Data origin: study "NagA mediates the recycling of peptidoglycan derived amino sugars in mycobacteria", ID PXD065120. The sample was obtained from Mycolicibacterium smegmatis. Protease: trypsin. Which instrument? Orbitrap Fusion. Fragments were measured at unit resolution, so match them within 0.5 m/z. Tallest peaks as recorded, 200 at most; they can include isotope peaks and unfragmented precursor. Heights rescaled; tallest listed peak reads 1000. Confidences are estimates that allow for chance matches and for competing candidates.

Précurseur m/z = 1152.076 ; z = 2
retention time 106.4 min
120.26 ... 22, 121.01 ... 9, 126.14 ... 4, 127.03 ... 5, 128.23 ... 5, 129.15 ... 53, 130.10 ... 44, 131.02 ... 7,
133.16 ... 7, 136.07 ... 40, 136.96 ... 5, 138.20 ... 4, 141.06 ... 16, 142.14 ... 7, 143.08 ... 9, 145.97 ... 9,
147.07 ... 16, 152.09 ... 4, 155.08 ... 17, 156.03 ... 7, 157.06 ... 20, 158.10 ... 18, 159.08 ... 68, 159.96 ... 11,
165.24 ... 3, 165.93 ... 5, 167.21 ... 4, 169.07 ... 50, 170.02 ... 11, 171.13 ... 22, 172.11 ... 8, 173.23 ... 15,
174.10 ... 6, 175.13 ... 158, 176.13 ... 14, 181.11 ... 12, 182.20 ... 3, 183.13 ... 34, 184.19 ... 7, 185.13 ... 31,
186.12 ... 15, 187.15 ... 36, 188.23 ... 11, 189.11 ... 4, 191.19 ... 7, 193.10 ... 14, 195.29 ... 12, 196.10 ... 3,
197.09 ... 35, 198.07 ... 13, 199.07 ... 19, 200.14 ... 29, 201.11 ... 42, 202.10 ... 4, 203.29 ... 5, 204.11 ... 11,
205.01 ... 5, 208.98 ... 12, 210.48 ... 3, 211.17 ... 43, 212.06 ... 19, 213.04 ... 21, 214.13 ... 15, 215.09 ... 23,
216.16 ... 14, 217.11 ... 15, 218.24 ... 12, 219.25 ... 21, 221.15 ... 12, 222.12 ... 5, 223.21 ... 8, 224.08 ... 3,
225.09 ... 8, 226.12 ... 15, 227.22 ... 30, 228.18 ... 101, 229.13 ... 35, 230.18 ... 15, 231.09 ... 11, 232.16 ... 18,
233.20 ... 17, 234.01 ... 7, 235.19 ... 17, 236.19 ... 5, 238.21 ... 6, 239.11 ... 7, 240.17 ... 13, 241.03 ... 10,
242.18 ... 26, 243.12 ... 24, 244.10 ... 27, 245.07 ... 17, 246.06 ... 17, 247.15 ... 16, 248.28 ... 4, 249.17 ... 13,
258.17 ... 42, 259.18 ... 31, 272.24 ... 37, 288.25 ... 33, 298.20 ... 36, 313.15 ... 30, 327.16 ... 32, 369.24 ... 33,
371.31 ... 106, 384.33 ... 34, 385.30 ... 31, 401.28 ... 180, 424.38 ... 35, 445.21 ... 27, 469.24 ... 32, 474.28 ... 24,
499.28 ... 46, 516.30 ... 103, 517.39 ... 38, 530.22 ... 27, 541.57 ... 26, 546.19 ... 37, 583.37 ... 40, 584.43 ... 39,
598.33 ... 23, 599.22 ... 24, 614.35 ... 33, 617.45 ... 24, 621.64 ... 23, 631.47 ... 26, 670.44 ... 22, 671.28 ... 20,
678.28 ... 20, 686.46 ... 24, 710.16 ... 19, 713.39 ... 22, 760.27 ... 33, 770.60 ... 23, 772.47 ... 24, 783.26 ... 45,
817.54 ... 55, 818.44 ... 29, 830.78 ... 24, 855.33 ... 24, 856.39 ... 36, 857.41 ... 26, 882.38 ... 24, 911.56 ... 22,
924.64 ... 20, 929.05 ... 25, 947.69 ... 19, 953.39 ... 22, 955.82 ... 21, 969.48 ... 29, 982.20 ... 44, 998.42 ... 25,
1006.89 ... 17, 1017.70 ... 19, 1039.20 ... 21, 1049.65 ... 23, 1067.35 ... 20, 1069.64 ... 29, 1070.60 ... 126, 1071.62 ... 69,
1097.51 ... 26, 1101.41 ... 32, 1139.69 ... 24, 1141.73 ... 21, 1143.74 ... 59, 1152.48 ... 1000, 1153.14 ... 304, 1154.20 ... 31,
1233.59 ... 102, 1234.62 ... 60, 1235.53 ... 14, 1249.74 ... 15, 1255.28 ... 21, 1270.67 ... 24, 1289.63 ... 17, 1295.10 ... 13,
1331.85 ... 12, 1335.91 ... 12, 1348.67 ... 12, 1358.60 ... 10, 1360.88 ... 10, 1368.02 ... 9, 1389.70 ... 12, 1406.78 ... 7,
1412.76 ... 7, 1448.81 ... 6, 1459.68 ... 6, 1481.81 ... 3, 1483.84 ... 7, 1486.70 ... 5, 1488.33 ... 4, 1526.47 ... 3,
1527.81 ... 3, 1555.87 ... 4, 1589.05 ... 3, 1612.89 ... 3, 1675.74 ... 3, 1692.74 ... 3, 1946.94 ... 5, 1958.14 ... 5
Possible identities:
1) LNLPFRDVDWTEWDDLLR (0.99)
Molecular formula: C106H155N27O31 | Monoisotopic mass: 2302.1382 Da | Cleavages seen: 11 of 17 | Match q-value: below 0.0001 | Species: Mycolicibacterium smegmatis | Precursor neutral mass: 2302.137 Da
Peak labels: imm. W (159.08) | y1 (175.13) | a2 (200.14) | b2-NH3 (211.17) | b2 (228.18) | y2 (288.25) | a3 (313.15) | y3 (401.28) | y4-NH3 (499.28) | y4 (516.30) | y4+i (517.39) | y5-NH3 (614.35) | y9^2 (617.45) | y5 (631.47) | a6 (713.39) | y6 (817.54) | y6+i (818.44) | b7 (856.39) | y15^2 (982.20) | b9 (1070.60) | b9+i (1071.62) | y9 (1233.59) | y9+i (1234.62) | y10 (1348.67) | b12 (1486.70)